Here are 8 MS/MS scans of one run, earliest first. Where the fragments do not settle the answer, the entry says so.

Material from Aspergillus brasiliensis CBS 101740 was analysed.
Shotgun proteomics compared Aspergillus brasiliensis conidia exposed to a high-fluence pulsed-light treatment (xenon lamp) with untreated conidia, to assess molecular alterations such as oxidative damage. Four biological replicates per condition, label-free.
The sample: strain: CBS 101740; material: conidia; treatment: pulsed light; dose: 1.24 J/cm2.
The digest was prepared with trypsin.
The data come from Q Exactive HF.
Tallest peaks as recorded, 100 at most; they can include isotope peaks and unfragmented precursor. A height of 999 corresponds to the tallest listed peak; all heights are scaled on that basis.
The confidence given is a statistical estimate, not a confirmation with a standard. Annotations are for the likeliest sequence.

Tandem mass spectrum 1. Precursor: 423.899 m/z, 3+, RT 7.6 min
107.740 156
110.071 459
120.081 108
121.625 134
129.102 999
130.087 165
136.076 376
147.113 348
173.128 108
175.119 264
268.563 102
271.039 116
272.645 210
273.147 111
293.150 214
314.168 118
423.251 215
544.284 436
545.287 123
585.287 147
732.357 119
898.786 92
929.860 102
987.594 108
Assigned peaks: none
Proposed peptide: no reliable match
Measured neutral mass: 1268.675 Da

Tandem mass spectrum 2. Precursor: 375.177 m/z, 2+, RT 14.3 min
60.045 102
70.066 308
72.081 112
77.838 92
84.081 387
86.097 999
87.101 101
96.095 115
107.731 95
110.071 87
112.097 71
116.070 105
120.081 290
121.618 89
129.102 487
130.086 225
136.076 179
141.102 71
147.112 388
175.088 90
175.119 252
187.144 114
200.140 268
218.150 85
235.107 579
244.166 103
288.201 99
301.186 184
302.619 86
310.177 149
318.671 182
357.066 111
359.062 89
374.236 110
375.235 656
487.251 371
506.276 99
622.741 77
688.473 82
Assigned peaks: 147.112 y1 +K, 244.166 y2 +P, 301.186 y3 +G, 487.251 y5 +GE, 129.102 y1-H2O, 130.086 y1-NH3, 235.107 a2, 70.066 Imm-P, 84.081 Imm-K-NH3, 120.081 Imm-F
Proposed peptide: DFGEGPK
Probability: 75%
Alternative assignments: none of these [25%]
Measured neutral mass: 748.339 Da

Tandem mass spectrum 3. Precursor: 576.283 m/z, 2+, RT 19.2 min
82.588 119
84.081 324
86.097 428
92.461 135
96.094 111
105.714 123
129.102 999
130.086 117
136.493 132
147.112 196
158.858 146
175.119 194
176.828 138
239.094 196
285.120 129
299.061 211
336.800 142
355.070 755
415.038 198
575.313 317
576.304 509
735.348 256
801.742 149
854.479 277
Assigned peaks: none
Proposed peptide: no reliable match
Measured neutral mass: 1150.551 Da

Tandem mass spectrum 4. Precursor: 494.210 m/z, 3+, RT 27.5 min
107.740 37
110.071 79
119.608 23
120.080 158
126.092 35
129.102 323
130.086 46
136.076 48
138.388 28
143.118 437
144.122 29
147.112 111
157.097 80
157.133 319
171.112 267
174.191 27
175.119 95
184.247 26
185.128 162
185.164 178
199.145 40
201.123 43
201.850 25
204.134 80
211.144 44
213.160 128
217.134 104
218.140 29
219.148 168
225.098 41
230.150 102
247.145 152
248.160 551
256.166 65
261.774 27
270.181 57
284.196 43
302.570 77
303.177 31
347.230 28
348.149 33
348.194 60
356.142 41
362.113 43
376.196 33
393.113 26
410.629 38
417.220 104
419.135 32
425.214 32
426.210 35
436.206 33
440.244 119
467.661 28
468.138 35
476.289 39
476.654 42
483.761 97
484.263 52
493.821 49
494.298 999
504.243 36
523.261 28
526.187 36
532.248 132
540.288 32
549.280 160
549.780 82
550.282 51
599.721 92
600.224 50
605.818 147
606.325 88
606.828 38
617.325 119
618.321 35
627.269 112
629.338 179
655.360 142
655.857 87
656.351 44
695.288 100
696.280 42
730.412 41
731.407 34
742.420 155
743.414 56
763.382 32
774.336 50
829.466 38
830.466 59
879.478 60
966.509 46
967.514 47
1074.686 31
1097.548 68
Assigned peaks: none
Proposed peptide: no peptide assigned
Measured neutral mass: 1479.608 Da
Seems to contain ions of: AVVLMSHLGRPDGK (3+), giving 147.112 y1, 171.112 b2, 204.134 y2, 270.181 b3, 629.338 y6, 742.420 y7, 879.478 y8, 966.509 y9, 1097.548 y10

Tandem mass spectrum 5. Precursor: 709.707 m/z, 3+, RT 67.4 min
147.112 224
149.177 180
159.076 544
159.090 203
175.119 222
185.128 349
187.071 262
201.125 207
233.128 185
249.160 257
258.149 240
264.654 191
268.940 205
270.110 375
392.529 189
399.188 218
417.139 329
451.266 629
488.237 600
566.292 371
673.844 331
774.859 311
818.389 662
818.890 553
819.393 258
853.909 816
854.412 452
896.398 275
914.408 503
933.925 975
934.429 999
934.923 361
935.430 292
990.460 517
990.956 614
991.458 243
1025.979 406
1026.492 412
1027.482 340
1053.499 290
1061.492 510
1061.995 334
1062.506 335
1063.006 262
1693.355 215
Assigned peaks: none
Proposed peptide: not identified
Measured neutral mass: 2126.099 Da

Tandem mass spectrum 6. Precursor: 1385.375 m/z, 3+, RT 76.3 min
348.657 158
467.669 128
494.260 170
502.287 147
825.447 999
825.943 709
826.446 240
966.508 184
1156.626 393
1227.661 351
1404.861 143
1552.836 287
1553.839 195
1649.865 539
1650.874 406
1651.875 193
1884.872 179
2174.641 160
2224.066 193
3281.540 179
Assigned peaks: 502.287 y5, 1156.626 y11, 1227.661 y12 +A, 1552.836 y15 +PEV, 1649.865 y16 +P, 825.447 y16^2+, 966.508 y19^2+ +PAN, 494.260 PPEVA internal, 825.943 y16^2+ isotope, 826.446 y16^2+ 2nd isotope, 1553.839 y15 isotope, 1650.874 y16 isotope, 1651.875 y16 2nd isotope
Proposed peptide: GNNYAYLVTDEPTKESVIIDPANPPEVAPTLQSQINAGK
Probability: 60%
Alternative assignments: none of these [40%]
Measured neutral mass: 4153.103 Da

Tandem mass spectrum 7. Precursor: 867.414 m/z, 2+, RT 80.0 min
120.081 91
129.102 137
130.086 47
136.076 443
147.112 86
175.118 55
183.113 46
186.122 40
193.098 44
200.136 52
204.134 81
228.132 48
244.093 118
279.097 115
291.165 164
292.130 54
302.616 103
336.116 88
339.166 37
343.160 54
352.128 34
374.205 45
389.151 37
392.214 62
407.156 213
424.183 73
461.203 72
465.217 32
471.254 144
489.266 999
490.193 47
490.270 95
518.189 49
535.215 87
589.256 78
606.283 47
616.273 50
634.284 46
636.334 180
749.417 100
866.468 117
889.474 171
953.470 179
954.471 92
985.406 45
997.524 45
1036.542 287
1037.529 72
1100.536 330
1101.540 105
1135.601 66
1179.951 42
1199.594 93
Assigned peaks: none
Proposed peptide: none found
Measured neutral mass: 1732.813 Da

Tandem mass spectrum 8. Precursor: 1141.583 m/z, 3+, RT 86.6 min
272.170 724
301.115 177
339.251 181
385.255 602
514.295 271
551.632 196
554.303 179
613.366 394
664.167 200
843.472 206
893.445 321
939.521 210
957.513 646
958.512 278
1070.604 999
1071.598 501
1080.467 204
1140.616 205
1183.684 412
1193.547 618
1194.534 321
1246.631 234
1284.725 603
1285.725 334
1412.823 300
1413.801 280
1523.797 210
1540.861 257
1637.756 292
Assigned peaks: none
Proposed peptide: no reliable match
Measured neutral mass: 3421.727 Da